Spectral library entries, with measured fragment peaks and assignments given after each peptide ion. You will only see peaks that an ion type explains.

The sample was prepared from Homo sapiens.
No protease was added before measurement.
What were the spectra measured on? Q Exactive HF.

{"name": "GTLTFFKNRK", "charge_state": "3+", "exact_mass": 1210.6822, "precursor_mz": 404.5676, "mzs": [84.081, 86.097, 120.081, 129.102, 130.086, 131.081, 147.113, 159.076, 254.149, 389.708, 398.561, 420.248, 470.769, 527.314, 545.350, 692.416, 839.478], "intensities": [72, 100, 55, 62, 14, 19, 7, 13, 6, 9, 6, 13, 29, 22, 10, 10, 7], "annotation": ["Imm-K-NH3", "Imm-L/I", "Imm-F", "y1-H2O", "y1-NH3", "a2", "y1", "b2", "b3-H2O", "b7-NH3^2", "precursor-H2O^3", "y6^2", "y7^2", "y8^2", "y4", "y5", "y6"]}
Posterior probability: 0.99

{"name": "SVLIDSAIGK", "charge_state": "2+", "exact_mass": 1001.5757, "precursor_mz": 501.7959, "mzs": [72.081, 84.081, 86.097, 129.102, 130.086, 143.117, 147.113, 159.112, 171.113, 187.107, 199.180, 204.134, 227.174, 300.191, 317.219, 387.186, 475.283, 590.314, 703.395, 816.475], "intensities": [35, 33, 88, 99, 9, 7, 14, 100, 5, 41, 17, 7, 9, 15, 5, 8, 8, 25, 21, 27], "annotation": ["Imm-V", "Imm-K-NH3", "Imm-L/I", "y1-H2O", "y1-NH3", "int(IG-CO)", "y1", "a2", "int(IG)", "b2", "int(LI-CO)", "y2", "int(LI)", "b3", "y3", "int(IDSA)", "y5", "y6", "y7", "y8"]}
Posterior probability: 0.99

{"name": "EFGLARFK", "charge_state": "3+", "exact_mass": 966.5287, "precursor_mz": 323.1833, "mzs": [84.045, 84.081, 86.097, 102.055, 120.081, 129.102, 130.086, 143.118, 147.112, 171.112, 228.143, 249.122, 259.107, 261.163, 280.170, 294.180, 317.705, 346.215, 398.252, 402.211, 419.750, 450.278, 503.309, 504.293, 521.318, 634.402, 691.426], "intensities": [25, 19, 53, 8, 100, 9, 5, 73, 7, 13, 4, 5, 10, 23, 3, 3, 20, 60, 5, 3, 4, 6, 6, 6, 56, 3, 6], "annotation": ["Imm-E-H2O", "Imm-K-NH3", "Imm-L/I", "a1", "Imm-F", "y1-H2O", "y1-NH3", "int(GL-CO)", "y1", "int(GL)", "int(AR)", "a2", "b2-H2O", "y4^2", "y7^3", "y2", "y5^2", "y6^2", "int(GLAR)", "b7-H2O^2", "y7^2", "y3", "y4-H2O", "y4-NH3", "y4", "y5", "y6"]}
Posterior probability: 0.99

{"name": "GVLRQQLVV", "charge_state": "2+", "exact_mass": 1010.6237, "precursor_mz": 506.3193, "mzs": [72.081, 84.045, 86.097, 101.071, 118.086, 129.102, 157.097, 185.165, 213.159, 217.154, 242.187, 333.189, 341.702, 389.734, 398.245, 682.399, 767.492, 795.482, 894.552], "intensities": [98, 9, 100, 6, 12, 89, 8, 4, 4, 13, 7, 6, 11, 5, 7, 25, 12, 38, 9], "annotation": ["Imm-V", "Imm-Q-NH3", "Imm-L/I", "Imm-Q", "y1", "a2", "b2", "int(VL-CO)", "int(VL)", "y2", "a3", "b6-NH3^2", "b6^2", "b7-NH3^2", "b7^2", "b6", "a7", "b7", "b8"]}
Posterior probability: 0.85